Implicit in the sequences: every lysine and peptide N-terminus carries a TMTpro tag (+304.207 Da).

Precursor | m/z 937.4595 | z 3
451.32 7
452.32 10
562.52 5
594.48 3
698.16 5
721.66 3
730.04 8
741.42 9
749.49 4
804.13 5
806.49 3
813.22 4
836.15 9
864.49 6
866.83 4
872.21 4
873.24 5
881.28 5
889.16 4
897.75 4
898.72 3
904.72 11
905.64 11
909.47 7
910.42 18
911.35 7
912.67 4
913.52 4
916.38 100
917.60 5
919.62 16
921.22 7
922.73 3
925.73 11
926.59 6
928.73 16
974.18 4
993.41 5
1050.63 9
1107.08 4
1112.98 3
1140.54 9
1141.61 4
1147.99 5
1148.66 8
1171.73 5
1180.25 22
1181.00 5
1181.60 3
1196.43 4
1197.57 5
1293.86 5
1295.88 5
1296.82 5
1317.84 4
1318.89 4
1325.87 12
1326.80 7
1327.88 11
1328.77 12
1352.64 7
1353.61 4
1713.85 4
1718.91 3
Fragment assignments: y1 at 451.32; y6 at 1050.63; y7 2+ at 594.48; y10 2+ at 730.04; y12 2+ at 836.15; y13 2+ at 909.47; y14 2+ at 974.18; y18 2+ at 1180.25; b1 at 452.32; b4 at 749.49; b5 at 864.49; b6 at 993.41; b7 at 1140.54; b9 at 1352.64; b7 isotope at 1141.61; b9 isotope at 1353.61
Putative peptide: FPAEDEFPDLSAHNNH[Oxidation]M[Oxidation]AK
Confidence in the match: 35%
Alternative assignments: FPAEDEFPDLSAH[Oxidation]NNHM[Oxidation]AK, 20%; FPAEDEFPDLSAH[Oxidation]NNH[Oxidation]MAK, 5%; something unlisted, 40%

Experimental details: The sample was sourced from Homo sapiens. Sample conditions: strain: HEK293T; material: cultured cells; extract: AHA-labelled newly synthesized proteins, streptavidin enrichment. The proteins had been digested by trypsin. The peptide ions were fragmented by CID; the mass spectrometer was Orbitrap Fusion Lumos. The fragment scans are low resolution (about ±0.5 m/z).